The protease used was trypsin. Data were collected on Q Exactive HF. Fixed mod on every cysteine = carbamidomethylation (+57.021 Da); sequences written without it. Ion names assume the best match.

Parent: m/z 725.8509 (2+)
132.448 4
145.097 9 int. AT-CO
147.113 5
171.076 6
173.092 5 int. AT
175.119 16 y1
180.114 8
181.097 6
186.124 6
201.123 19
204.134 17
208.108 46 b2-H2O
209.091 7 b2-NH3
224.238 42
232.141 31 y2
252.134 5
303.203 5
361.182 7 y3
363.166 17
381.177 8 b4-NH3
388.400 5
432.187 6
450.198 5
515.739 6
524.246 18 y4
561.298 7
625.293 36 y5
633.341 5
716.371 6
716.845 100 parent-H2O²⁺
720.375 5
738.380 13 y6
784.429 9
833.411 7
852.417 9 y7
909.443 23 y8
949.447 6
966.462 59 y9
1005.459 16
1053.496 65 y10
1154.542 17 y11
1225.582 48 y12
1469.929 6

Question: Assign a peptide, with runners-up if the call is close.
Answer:
1) QPATSGGNITYEGR [near certain, 99%]

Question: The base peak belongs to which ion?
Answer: The ion parent-H2O²⁺ gives the peak at m/z 716.845; it corresponds to the whole peptide after loss of water.

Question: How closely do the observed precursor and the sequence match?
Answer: Theoretical m/z = 725.8497, thus error = +1.7 ppm.